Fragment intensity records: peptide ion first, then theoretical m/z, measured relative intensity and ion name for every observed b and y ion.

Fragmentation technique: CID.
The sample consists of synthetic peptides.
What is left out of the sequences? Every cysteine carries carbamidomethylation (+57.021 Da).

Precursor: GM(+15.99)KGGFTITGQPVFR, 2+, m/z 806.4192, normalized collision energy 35
322.187   0.047 <y2>
333.159   0.032 <b3>
348.163   0.012 <b7(2+)>
390.181   0.053 <b4>
421.256   0.036 <y3>
447.202   0.027 <b5>
455.229   0.024 <b9(2+)>
459.264   0.003 <y8(2+)>
518.309   0.730 <y4>
583.322   0.013 <y10(2+)>
594.270   0.281 <b6>
596.295   0.033 <b12(2+)>
611.833   0.022 <y11(2+)>
640.343   0.051 <y12(2+)>
646.367   0.096 <y5>
695.318   0.143 <b7>
703.389   0.372 <y6>
704.391   1.000 <y13(2+)>
719.363   0.037 <b14(2+)>
777.909   0.183 <y14(2+)>
909.450   0.119 <b9>
917.520   0.345 <y8>
966.471   0.083 <b10>
1018.568   0.594 <y9>
1094.530   0.339 <b11>
1165.636   0.184 <y10>
1191.583   0.037 <b12>
1222.658   0.185 <y11>
1279.679   0.583 <y12>
1290.651   0.068 <b13>
1407.774   0.044 <y13>
1437.719   0.091 <b14>

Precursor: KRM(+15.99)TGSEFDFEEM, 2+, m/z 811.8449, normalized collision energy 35
279.101   0.078 <y2>
285.203   0.020 <b2>
339.174   0.004 <b6(2+)>
403.695   0.005 <b7(2+)>
408.144   0.020 <y3>
432.239   0.020 <b3>
477.229   0.017 <b8(2+)>
533.286   0.043 <b4>
534.743   0.103 <b9(2+)>
555.212   0.113 <y4>
590.308   0.066 <b5>
608.277   0.094 <b10(2+)>
670.239   0.043 <y5>
672.798   0.367 <b11(2+)>
677.340   0.039 <b6>
737.319   1.000 <b12(2+)>
806.383   0.010 <b7>
817.307   0.009 <y6>
946.350   0.020 <y7>
953.451   0.131 <b8>
1033.382   0.029 <y8>
1068.478   0.455 <b9>
1090.403   0.019 <y9>
1191.451   0.012 <y10>
1215.546   0.123 <b10>
1338.486   0.013 <y11>
1344.589   0.211 <b11>
1473.631   0.004 <b12>
1494.588   0.046 <y12>

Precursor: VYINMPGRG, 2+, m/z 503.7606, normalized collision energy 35
193.611   0.001 <y4(2+)>
232.140   0.008 <y2>
259.131   0.004 <y5(2+)>
263.139   0.672 <b2>
289.162   0.026 <y3>
316.153   0.002 <y6(2+)>
372.695   0.238 <y7(2+)>
376.223   0.215 <b3>
386.215   0.999 <y4>
454.226   0.098 <y8(2+)>
466.245   0.069 <b8(2+)>
490.266   0.102 <b4>
517.255   0.302 <y5>
621.307   0.390 <b5>
631.298   0.879 <y6>
718.359   0.016 <b6>
744.382   1.000 <y7>
775.381   0.007 <b7>
907.445   0.046 <y8>
931.482   0.001 <b8>

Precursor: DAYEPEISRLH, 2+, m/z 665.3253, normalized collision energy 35
187.071   0.001 <b2>
269.161   0.013 <y2>
313.193   0.002 <y5(2+)>
350.135   0.102 <b3>
377.714   0.002 <y6(2+)>
425.262   0.023 <y3>
426.240   0.188 <y7(2+)>
479.177   0.096 <b4>
490.762   0.030 <y8(2+)>
512.294   0.114 <y4>
531.249   0.005 <b9(2+)>
572.293   0.101 <y9(2+)>
576.230   0.006 <b5>
587.791   0.007 <b10(2+)>
607.812   0.113 <y10(2+)>
625.378   0.079 <y5>
705.273   0.011 <b6>
754.421   0.031 <y6>
818.357   0.027 <b7>
851.473   1.000 <y7>
905.389   0.009 <b8>
980.516   0.078 <y8>
1061.490   0.031 <b9>
1143.579   0.010 <y9>
1174.574   0.114 <b10>

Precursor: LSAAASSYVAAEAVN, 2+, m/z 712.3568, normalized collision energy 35
201.123   0.009 <b2>
232.129   0.089 <y2>
272.160   0.071 <b3>
303.166   0.236 <y3>
343.198   0.231 <b4>
414.235   0.284 <b5>
432.209   0.585 <y4>
501.267   0.215 <b6>
503.246   0.364 <y5>
574.283   1.000 <y6>
588.299   0.455 <b7>
673.352   0.641 <y7>
751.362   0.272 <b8>
836.415   0.184 <y8>
850.430   0.666 <b9>
921.468   0.352 <b10>
923.447   0.207 <y9>
992.505   0.857 <b11>
1010.479   0.322 <y10>
1081.516   0.098 <y11>
1121.547   0.689 <b12>
1152.553   0.041 <y12>
1192.584   0.617 <b13>
1291.653   0.714 <b14>

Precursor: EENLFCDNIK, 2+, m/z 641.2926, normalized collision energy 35
259.092   0.026 <b2>
260.197   0.017 <y2>
325.152   0.002 <y5(2+)>
373.135   0.038 <b3>
374.240   0.045 <y3>
398.687   0.002 <y6(2+)>
455.229   0.005 <y7(2+)>
486.219   0.083 <b4>
489.267   0.164 <y4>
512.250   0.068 <y8(2+)>
576.771   0.004 <y9(2+)>
633.288   0.073 <b5>
649.297   0.534 <y5>
793.319   0.022 <b6>
796.366   1.000 <y6>
908.345   0.013 <b7>
909.450   0.081 <y7>
1022.388   0.005 <b8>
1023.493   0.119 <y8>
1135.472   0.031 <b9>
1152.535   0.001 <y9>

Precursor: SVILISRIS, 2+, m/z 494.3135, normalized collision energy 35
187.108   0.040 <b2>
219.134   0.097 <y2>
231.637   0.002 <y4(2+)>
288.179   0.001 <y5(2+)>
300.192   0.064 <b3>
344.721   0.002 <y6(2+)>
375.235   0.107 <y3>
385.250   0.536 <b7(2+)>
401.263   0.105 <y7(2+)>
413.276   0.142 <b4>
441.792   1.000 <b8(2+)>
462.267   0.261 <y4>
526.360   0.112 <b5>
575.351   0.154 <y5>
613.392   0.085 <b6>
688.435   0.102 <y6>
769.493   0.450 <b7>
801.519   0.076 <y7>
882.577   0.205 <b8>
900.588   0.001 <y8>

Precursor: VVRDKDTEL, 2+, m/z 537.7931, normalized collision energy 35
199.144   0.093 <b2>
261.145   0.029 <y2>
299.687   0.009 <b5(2+)>
355.245   0.161 <b3>
357.201   0.078 <b6(2+)>
362.192   0.100 <y3>
407.725   0.160 <b7(2+)>
438.725   0.049 <y7(2+)>
470.272   0.164 <b4>
472.246   1.000 <b8(2+)>
477.219   0.012 <y4>
488.259   0.063 <y8(2+)>
598.367   0.236 <b5>
605.314   0.049 <y5>
713.394   0.657 <b6>
720.341   0.080 <y6>
814.442   0.173 <b7>
876.442   0.100 <y7>
943.484   0.039 <b8>
975.511   0.010 <y8>

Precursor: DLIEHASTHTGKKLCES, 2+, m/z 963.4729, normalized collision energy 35
342.202   0.015 <b3>
395.123   0.043 <y3>
434.214   0.014 <b8(2+)>
471.245   0.014 <b4>
502.743   0.010 <b9(2+)>
508.207   0.048 <y4>
530.266   0.014 <y9(2+)>
553.267   0.006 <b10(2+)>
608.304   0.139 <b5>
624.306   0.020 <y11(2+)>
636.302   0.213 <y5>
645.826   0.034 <b12(2+)>
659.825   0.028 <y12(2+)>
679.341   0.236 <b6>
709.873   0.067 <b13(2+)>
728.354   0.357 <y13(2+)>
764.397   0.095 <y6>
766.373   0.286 <b7>
766.415   0.286 <b14(2+)>
792.875   0.173 <y14(2+)>
821.419   0.154 <y7>
846.430   0.269 <b15(2+)>
849.417   0.179 <y15(2+)>
867.421   0.090 <b8>
905.959   0.663 <y16(2+)>
910.952   1.000 <b16(2+)>
922.466   0.350 <y8>
1004.480   0.089 <b9>
1059.525   0.190 <y9>
1105.527   0.080 <b10>
1160.573   0.114 <y10>
1162.549   0.040 <b11>
1247.605   0.317 <y11>
1290.644   0.221 <b12>
1318.642   0.236 <y12>
1418.739   0.133 <b13>
1455.701   0.091 <y13>
1531.823   0.037 <b14>
1584.744   0.044 <y14>
1697.828   0.001 <y15>

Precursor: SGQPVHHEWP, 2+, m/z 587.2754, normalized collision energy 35
273.119   0.009 <b3>
302.150   0.021 <y2>
353.159   0.001 <y5(2+)>
370.172   0.001 <b4>
372.183   0.002 <b7(2+)>
431.193   0.003 <y3>
436.704   0.031 <b8(2+)>
451.219   0.012 <y7(2+)>
469.241   0.010 <b5>
515.249   0.007 <y8(2+)>
529.744   1.000 <b9(2+)>
543.759   0.005 <y9(2+)>
568.251   0.022 <y4>
606.299   0.014 <b6>
705.310   0.015 <y5>
743.358   0.019 <b7>
804.379   0.003 <y6>
872.401   0.096 <b8>
901.432   0.094 <y7>
1029.490   0.001 <y8>
1058.480   0.090 <b9>

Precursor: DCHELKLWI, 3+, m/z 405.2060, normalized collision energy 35
132.102   0.071 <y1>
207.066   0.003 <b3(2+)>
271.587   0.006 <b4(2+)>
276.065   0.016 <b2>
280.184   0.004 <y4(2+)>
318.181   0.016 <y2>
328.129   0.035 <b5(2+)>
392.176   0.031 <b6(2+)>
413.124   0.008 <b3>
431.265   0.007 <y3>
448.718   0.045 <b7(2+)>
469.777   0.035 <y7(2+)>
541.758   1.000 <b8(2+)>
542.166   1.000 <b4>
549.792   0.051 <y8(2+)>
559.360   0.021 <y4>
655.250   0.061 <b5>
672.444   0.007 <y5>
783.345   0.017 <b6>
801.487   0.002 <y6>
896.429   0.012 <b7>
938.546   0.001 <y7>

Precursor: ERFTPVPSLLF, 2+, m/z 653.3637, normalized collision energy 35
279.170   0.062 <y2>
286.151   0.004 <b2>
316.164   0.002 <b5(2+)>
365.698   0.002 <b6(2+)>
392.254   0.006 <y3>
414.224   0.006 <b7(2+)>
433.219   0.006 <b3>
457.740   0.005 <b8(2+)>
479.286   0.003 <y4>
514.282   0.321 <b9(2+)>
534.267   0.058 <b4>
570.824   1.000 <b10(2+)>
576.339   0.471 <y5>
631.320   0.014 <b5>
675.408   0.003 <y6>
730.388   0.512 <b6>
772.460   0.048 <y7>
827.441   0.007 <b7>
873.508   0.004 <y8>
914.473   0.026 <b8>
1020.576   0.005 <y9>
1027.557   0.200 <b9>
1140.641   0.045 <b10>

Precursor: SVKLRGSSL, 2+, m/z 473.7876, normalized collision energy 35
187.108   0.067 <b2>
219.134   0.035 <y2>
260.148   0.003 <y5(2+)>
292.698   0.008 <b5(2+)>
306.166   0.016 <y3>
315.203   0.058 <b3>
321.208   0.004 <b6(2+)>
363.187   0.029 <y4>
364.724   0.019 <b7(2+)>
380.737   1.000 <y7(2+)>
408.240   0.075 <b8(2+)>
428.287   0.055 <b4>
430.272   0.096 <y8(2+)>
519.289   0.135 <y5>
584.388   0.063 <b5>
632.373   0.429 <y6>
641.409   0.011 <b6>
728.441   0.033 <b7>
760.468   0.400 <y7>
815.473   0.040 <b8>
859.536   0.001 <y8>

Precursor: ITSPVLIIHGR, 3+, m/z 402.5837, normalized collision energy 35
175.119   0.021 <y1>
185.103   0.009 <y3(2+)>
215.139   0.178 <b2>
232.140   0.011 <y2>
241.645   0.006 <y4(2+)>
298.187   0.010 <y5(2+)>
302.171   0.038 <b3>
354.729   0.009 <y6(2+)>
369.199   0.039 <y3>
404.264   0.001 <y7(2+)>
452.790   0.234 <y8(2+)>
482.283   0.046 <y4>
487.805   0.305 <b9(2+)>
496.306   1.000 <y9(2+)>
498.292   0.015 <b5>
516.316   0.002 <b10(2+)>
546.830   0.480 <y10(2+)>
595.367   0.021 <y5>
611.376   0.013 <b6>
708.452   0.016 <y6>
724.460   0.006 <b7>
807.520   0.003 <y7>
904.573   0.001 <y8>